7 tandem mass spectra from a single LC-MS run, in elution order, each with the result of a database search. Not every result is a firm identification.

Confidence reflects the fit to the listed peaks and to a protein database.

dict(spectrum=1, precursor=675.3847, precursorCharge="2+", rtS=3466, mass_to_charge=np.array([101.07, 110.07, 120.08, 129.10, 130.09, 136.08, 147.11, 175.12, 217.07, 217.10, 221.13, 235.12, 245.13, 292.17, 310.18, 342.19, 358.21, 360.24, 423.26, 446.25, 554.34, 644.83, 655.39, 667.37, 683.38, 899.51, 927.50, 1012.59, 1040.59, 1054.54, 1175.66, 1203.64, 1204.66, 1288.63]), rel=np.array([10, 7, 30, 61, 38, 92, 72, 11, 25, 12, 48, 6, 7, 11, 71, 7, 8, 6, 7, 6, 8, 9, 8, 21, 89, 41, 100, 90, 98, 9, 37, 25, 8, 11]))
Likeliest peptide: RLGINEPFLYK (0.99)
Precursor error: +3.4 ppm
Explained intensity: 85%
Bond coverage: 5 of 10
Neutral mass: 1348.755 Da
Interpreted peaks: 147.11 y1 | 310.18 y2 | 423.26 y3 | 667.37 y5 | 554.34 b5 | 683.38 b6 | 342.19 b6^2 | 927.50 b8 | 1040.59 b9 | 1203.64 b10 | 129.10 y1-H2O | 130.09 y1-NH3 | 292.17 y2-H2O | 1175.66 y10-H2O | 655.39 a6 | 899.51 a8 | 1012.59 a9 | 245.13 internal PF | 358.21 internal PFL | 120.08 imm. F | 136.08 imm. Y

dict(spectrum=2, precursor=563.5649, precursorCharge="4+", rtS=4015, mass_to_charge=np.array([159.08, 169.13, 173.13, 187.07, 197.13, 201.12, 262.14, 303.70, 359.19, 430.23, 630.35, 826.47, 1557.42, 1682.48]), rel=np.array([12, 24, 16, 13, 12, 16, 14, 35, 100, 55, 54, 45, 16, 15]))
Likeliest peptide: ADVTPVKNIMLKDPVSIAPDK (0.90)
Precursor error: +0.5 ppm
Explained intensity: 85%
Bond coverage: 6 of 20
Neutral mass: 2250.230 Da
Interpreted peaks: 262.14 y2 | 359.19 y3 | 430.23 y4 | 630.35 y6 | 826.47 y8 | 187.07 b2 | 159.08 a2 | 169.13 internal PV-CO | 173.13 internal VT-CO | 197.13 internal PV | 201.12 internal VT

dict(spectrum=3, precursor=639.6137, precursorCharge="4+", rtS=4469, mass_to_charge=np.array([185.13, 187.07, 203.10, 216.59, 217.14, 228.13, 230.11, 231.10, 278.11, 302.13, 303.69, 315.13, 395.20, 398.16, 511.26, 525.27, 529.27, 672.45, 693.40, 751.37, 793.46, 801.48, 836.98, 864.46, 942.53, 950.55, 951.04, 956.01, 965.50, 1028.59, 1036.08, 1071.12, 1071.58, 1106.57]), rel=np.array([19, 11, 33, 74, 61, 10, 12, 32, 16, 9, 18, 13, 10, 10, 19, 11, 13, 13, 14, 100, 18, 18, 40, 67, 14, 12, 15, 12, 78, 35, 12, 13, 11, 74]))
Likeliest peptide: IATEAGINLSSLTQKQVEALNKVK (0.90)
Precursor error: -2.9 ppm
Explained intensity: 17%
Bond coverage: 8 of 23
Neutral mass: 2554.426 Da
Interpreted peaks: 672.45 y6 | 801.48 y7 | 693.40 y12^2 | 793.46 y14^2 | 836.98 y15^2 | 950.55 y17^2 | 1071.12 y20^2 | 185.13 b2 | 525.27 b6-H2O

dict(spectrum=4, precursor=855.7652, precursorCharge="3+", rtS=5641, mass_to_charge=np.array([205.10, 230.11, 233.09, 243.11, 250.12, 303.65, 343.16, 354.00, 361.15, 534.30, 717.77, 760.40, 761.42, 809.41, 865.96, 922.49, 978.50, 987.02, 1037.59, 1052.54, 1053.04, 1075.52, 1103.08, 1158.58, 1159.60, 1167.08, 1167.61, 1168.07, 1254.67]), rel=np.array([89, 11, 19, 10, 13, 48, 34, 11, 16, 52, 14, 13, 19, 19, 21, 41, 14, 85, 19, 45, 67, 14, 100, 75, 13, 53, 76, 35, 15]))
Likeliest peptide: TMQTMEIILRETNNENLPYVR (0.90)
Precursor error: +0.4 ppm
Explained intensity: 70%
Bond coverage: 9 of 20
Neutral mass: 2564.274 Da
Interpreted peaks: 534.30 y4 | 761.42 y6 | 809.41 y13^2 | 865.96 y14^2 | 922.49 y15^2 | 987.02 y16^2 | 1052.54 y17^2 | 1103.08 y18^2 | 1167.08 y19^2 | 233.09 b2 | 361.15 b3 | 978.50 y16-NH3^2 | 1158.58 y19-NH3^2 | 205.10 a2 | 230.11 internal QT | 1053.04 y17^2 M+1

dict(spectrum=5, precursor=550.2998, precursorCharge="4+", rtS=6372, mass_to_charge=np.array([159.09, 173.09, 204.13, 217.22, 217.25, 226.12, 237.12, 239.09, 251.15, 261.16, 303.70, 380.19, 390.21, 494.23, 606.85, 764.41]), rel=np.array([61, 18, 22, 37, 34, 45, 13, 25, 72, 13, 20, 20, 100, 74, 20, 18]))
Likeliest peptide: LHENPQVDKFLINFLWGK (0.90)
Precursor error: +0.8 ppm
Explained intensity: 72%
Bond coverage: 6 of 17
Neutral mass: 2197.170 Da
Interpreted peaks: 204.13 y2 | 390.21 y3 | 764.41 y6 | 251.15 b2 | 380.19 b3 | 494.23 b4 | 226.12 internal PQ | 261.16 internal FL | 159.09 imm. W

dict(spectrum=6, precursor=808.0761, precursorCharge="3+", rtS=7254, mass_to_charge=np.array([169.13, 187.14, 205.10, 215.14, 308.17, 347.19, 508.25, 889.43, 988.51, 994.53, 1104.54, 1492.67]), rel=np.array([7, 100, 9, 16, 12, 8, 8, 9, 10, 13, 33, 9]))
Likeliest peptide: TITMGISLLDC[+57.0215]IDSNIEKAAEK (0.60) / anything else (0.40)
Neutral mass: 2421.206 Da
Interpreted peaks: 347.19 y3 | 1104.54 y10 | 1492.67 y13 | 988.51 y18^2 | 215.14 b2 | 187.14 a2

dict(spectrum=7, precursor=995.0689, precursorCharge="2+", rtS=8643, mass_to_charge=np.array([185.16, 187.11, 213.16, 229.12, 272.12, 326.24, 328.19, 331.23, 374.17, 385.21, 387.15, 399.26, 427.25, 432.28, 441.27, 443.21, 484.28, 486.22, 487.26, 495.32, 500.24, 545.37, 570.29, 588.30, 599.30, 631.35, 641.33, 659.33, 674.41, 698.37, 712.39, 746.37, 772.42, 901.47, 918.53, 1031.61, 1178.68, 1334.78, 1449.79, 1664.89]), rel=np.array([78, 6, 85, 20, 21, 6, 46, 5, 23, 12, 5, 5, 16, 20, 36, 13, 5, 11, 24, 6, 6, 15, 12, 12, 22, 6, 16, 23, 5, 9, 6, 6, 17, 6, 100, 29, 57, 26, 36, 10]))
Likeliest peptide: IVLDVDGVFLPFELTAIK (0.99)
Precursor error: -0.1 ppm
Explained intensity: 82%
Bond coverage: 13 of 17
Neutral mass: 1988.123 Da
Interpreted peaks: 331.23 y3 | 432.28 y4 | 545.37 y5 | 674.41 y6 | 918.53 y8 | 1031.61 y9 | 1178.68 y10 | 1334.78 y12 | 1449.79 y13 | 213.16 b2 | 326.24 b3 | 441.27 b4 | 712.39 b7 | 185.16 a2 | 229.12 internal LD | 272.12 internal VDG | 328.19 internal VLD | 374.17 internal PFE | 387.15 internal DVDG | 399.26 internal LTAI | 427.25 internal VLDV | 443.21 internal LDVD | 487.26 internal LPFE | 588.30 internal PFELT | 659.33 internal PFELTA

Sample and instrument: The sample material stems from Streptococcus mutans serotype C. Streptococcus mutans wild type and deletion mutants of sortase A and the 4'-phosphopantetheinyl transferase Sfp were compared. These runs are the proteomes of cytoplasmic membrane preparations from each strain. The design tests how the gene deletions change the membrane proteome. Experimental condition: material: cytoplasmic membrane; medium: Terleckyj defined medium; genotype: sfp deletion. Digest: trypsin. Acquisition was done on Q Exactive HF.